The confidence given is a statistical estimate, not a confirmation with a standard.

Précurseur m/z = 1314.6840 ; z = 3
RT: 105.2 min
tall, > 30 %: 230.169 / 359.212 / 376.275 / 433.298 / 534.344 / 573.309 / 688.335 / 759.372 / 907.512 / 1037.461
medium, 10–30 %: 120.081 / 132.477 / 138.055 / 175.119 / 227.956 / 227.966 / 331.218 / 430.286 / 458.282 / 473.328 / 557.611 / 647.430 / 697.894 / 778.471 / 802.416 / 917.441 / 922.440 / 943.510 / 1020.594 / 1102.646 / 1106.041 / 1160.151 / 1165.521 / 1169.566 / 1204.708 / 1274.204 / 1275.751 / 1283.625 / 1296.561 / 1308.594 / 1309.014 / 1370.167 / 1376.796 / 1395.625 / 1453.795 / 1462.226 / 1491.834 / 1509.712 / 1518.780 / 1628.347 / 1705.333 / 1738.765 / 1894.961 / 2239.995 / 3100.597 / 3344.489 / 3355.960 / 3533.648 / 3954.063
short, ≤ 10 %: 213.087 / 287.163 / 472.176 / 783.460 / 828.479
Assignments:
* 376.28 = y1
* 433.30 = y2
* 534.34 = y3
* 647.43 = y4
* 778.47 = y5
* 907.51 = y6
* 1020.59 = y7
* 1204.71 = y9
* 1275.75 = y10
* 1376.80 = y11
* 1491.83 = y12
* 1102.65 = y16++
* 1160.15 = y17++
* 1274.20 = y19++
* 359.21 = b1
* 458.28 = b2
* 573.31 = b3
* 688.34 = b4
* 759.37 = b5
* 922.44 = b6
* 1037.46 = b7
* 1165.52 = b8
* 1296.56 = b9
* 1395.63 = b10
* 1738.77 = b13
* 1169.57 = b16++
* 1283.63 = b18++
* 331.22 = a1
* 430.29 = a2
* 1309.01 = p-NH3+++
* 230.17 = cleaved tag
Top hit: [+229.1629]-EVDDAYDQMVIDDK[+229.1629]NQIDTAALIEMLTGK[+229.1629] - 0.99
Modified residues: a TMT 6/10/11-plex tag on the N-terminus, a TMT 6/10/11-plex tag on K14 and a TMT 6/10/11-plex tag on K29 | Precursor mass error: +1.1 ppm | Matched intensity: 67% | Bond coverage: 24 of 28 | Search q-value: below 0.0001 | Stretches of unproven order: I11-D12, K14-Q16, A21-L22

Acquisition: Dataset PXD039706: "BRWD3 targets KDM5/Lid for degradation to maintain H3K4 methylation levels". Taxonomy: Drosophila melanogaster. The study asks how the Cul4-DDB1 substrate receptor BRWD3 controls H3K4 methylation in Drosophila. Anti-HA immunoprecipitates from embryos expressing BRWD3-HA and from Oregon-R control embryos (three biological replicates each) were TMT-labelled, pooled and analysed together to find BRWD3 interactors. Conditions of this sample: material: embryos; time: 18-24 h after egg laying; extract: anti-HA immunoprecipitation; mixed conditions: BRWD3-HA IP and Oregon-R control IP, 3 replicates each. Proteins were digested with trypsin. These are HCD spectra acquired on Orbitrap Fusion.